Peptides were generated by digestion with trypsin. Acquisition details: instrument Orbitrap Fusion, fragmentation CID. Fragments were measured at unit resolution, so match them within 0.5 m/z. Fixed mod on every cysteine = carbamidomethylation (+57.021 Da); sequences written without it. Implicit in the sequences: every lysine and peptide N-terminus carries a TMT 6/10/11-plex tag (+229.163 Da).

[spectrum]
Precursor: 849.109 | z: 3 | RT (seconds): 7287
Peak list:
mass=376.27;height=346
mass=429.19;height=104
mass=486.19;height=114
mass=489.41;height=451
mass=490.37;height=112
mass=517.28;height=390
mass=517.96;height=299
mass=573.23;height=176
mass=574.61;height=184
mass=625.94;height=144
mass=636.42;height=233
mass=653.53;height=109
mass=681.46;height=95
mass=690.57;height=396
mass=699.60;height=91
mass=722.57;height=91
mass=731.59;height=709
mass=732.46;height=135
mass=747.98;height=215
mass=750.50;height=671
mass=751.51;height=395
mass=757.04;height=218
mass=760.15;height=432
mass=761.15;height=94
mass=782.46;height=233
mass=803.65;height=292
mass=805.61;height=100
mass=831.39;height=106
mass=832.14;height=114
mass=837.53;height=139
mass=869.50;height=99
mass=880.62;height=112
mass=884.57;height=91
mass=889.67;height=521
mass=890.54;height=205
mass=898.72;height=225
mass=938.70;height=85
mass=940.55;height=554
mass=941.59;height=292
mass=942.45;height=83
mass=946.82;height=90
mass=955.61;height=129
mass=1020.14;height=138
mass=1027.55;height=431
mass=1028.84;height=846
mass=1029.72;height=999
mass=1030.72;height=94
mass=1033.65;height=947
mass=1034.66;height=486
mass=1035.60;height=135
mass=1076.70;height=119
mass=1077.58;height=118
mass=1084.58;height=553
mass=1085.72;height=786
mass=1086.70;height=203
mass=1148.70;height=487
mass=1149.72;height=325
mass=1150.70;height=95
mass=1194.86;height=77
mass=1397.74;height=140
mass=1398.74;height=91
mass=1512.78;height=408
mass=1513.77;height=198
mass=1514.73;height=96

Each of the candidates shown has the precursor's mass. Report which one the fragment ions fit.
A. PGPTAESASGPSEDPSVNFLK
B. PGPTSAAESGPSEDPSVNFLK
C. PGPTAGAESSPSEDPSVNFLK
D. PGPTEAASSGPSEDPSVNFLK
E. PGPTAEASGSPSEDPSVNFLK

Selected: A, PGPTAESASGPSEDPSVNFLK. The b and y ions that match come to 20 for A, 17 for B, 14 for C, 17 for D and 17 for E.

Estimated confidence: 0.99
Fragment matches:
376.27  y1
489.41  y2
636.42  y3
750.50  y4
1033.65  y7
517.28  y7²⁺
1148.70  y8
731.59  y11²⁺
760.15  y12²⁺
803.65  y13²⁺
653.53  b5
782.46  b6
869.50  b7
940.55  b8
1027.55  b9
1084.58  b10
1397.74  b13
699.60  b13²⁺
1512.78  b14
757.04  b14²⁺
805.61  b15²⁺
898.72  b17²⁺
955.61  b18²⁺
1028.84  b19²⁺
1085.72  b20²⁺
722.57  y11-H2O²⁺
625.94  b12-H2O²⁺
690.57  b13-H2O²⁺
747.98  b14-H2O²⁺
889.67  b17-H2O²⁺
1020.14  b19-H2O²⁺
1076.70  b20-H2O²⁺
490.37  y2 isotope
751.51  y4 isotope
941.59  b8 isotope
1034.66  y7 isotope
1149.72  y8 isotope
1398.74  b13 isotope
1513.77  b14 isotope